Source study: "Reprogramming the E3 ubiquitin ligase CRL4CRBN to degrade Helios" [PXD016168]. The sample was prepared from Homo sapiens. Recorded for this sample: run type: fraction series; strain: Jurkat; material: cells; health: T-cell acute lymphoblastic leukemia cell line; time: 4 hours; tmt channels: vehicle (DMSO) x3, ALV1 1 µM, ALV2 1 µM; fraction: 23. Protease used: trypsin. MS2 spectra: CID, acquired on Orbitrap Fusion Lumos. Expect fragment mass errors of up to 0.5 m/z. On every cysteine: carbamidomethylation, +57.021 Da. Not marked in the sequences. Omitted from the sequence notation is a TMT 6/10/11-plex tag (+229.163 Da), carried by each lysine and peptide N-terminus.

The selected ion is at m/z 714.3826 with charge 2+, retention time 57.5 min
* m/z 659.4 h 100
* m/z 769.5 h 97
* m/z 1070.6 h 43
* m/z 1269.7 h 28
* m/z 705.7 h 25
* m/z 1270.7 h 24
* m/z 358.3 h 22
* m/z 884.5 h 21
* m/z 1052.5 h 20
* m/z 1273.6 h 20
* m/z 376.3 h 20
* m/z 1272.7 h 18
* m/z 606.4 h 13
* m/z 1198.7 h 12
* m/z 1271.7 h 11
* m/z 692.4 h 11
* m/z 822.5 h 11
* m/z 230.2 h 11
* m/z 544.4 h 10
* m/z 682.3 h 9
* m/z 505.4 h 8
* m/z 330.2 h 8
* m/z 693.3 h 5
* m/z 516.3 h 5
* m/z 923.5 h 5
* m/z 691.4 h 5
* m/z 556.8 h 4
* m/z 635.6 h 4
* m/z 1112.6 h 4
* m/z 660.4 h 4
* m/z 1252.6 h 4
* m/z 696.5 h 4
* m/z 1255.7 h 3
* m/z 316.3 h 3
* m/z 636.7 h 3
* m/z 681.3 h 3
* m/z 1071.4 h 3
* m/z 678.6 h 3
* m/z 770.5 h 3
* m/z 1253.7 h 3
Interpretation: QWDYTEK, 0.99
Modified residues: only the fixed ones; Monoisotopic mass: 1426.7498 Da; Precursor error: +0.6 ppm; Share of listed intensity explained: 68%; Bond coverage: 6 of 6; Protein: Mediator of RNA polymerase II transcription subunit 12 (MED12, Q93074); Organism: Homo sapiens
Peak assignments:
330.2,a1
358.3,b1
376.3,y1
505.4,y2
516.3,a2
544.4,b2
606.4,y3
659.4,b3
660.4,b3 iso1
705.7,precursor-H2O^2+
769.5,y4
770.5,y4 iso1
822.5,b4
884.5,y5
923.5,b5
1052.5,b6
1070.6,y6
1071.4,y6 iso1